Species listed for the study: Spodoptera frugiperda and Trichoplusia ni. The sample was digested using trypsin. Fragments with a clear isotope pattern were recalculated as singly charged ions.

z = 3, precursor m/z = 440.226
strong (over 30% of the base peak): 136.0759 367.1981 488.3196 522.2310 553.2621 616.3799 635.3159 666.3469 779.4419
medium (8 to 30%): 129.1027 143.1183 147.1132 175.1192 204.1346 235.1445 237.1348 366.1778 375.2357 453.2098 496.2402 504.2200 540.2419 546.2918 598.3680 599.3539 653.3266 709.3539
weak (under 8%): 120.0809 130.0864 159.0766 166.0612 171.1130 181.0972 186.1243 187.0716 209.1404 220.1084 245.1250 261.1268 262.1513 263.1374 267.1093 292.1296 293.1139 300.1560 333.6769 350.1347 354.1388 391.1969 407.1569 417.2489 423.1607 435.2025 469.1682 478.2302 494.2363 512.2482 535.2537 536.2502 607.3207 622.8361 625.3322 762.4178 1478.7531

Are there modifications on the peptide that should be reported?
No, none to report.

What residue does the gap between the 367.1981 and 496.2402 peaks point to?
The spacing comes out at 129.0421. That corresponds to glutamate (E), residue mass 129.0426.

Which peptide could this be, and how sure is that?
VHESSILGEYGK
Confidence in the match: 0.99
Other contenders: none close

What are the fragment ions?
147.1132 y1 +K
204.1346 y2 +G
367.1981 y3 +Y
496.2402 y4 +E
553.2621 y5 +G
666.3469 y6 +L
333.6769 y6^2
237.1348 b2 +VH
366.1778 b3 +E
453.2098 b4 +S
540.2419 b5 +S
653.3266 b6 +I
129.1027 y1-H2O
130.0864 y1-NH3
186.1243 y2-H2O
478.2302 y4-H2O
535.2537 y5-H2O
435.2025 b4-H2O
522.2310 b5-H2O
635.3159 b6-H2O
209.1404 a2
512.2482 a5
625.3322 a6
143.1183 int(LG-CO)
159.0766 int(GE-CO)
171.1130 int(LG)
187.0716 int(GE)
267.1093 int(HE)
293.1139 int(EY)
300.1560 int(LGE)
350.1347 int(GEY)
354.1388 int(HES)
407.1569 int(GEYG)
136.0759 imm(Y)

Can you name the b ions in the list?
b2, b3, b4, b5 and b6.